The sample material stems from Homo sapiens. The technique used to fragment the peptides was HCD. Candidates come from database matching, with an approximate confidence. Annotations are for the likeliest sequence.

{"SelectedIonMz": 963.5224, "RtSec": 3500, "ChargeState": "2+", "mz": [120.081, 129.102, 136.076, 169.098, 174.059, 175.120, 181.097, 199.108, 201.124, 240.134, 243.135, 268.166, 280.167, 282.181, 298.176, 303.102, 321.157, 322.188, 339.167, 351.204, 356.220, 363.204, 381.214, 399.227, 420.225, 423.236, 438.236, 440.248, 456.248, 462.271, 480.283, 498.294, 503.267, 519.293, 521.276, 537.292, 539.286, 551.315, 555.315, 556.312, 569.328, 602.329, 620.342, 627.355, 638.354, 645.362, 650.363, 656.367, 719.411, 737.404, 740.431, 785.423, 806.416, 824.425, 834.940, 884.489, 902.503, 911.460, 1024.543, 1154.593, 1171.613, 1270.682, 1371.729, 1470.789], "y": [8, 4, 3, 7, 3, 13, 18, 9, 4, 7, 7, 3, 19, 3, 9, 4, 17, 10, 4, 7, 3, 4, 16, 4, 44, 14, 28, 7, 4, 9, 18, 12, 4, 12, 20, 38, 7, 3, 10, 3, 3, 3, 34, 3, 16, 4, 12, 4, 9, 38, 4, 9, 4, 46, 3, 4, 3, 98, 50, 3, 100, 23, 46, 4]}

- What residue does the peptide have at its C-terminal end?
  Arginine, i.e. R.

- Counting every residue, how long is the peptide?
  18 residues.

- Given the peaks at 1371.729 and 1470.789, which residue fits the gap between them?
  Gap 99.060: valine (V), residue mass 99.068.

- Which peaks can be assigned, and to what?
  120.081 [imm F], 169.098 [b2-H2O], 175.120 [y1], 181.097 [internal-PT-H2O], 199.108 [internal-PT], 201.124 [internal-TV], 240.134 [b3-H2O], 280.167 [internal-PTV-H2O], 298.176 [internal-PTV], 322.188 [y2], 399.227 [internal-PTVT], 423.236 [y3], 438.236 [b5-H2O], 456.248 [b5], 498.294 [internal-PTVTV], 555.315 [b6], 638.354 [b7-H2O], 645.362 [internal-PTVTVF], 650.363 [y5], 656.367 [b7], 806.416 [y7-H2O], 824.425 [y7], 884.489 [b9-H2O], 902.503 [b9], 911.460 [y8], 1024.543 [y9], 1154.593 [y10-NH3], 1171.613 [y10], 1270.682 [y11], 1371.729 [y12], 1470.789 [y13]

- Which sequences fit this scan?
  VSAPTVTVFISSSLNTFR
ID confidence: 99%

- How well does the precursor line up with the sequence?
  Calculation gives m/z 963.5202, hence an error of +2.3 ppm.

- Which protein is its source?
  Tubulin-folding cofactor B (TBCB, Q99426), residues 6 to 23.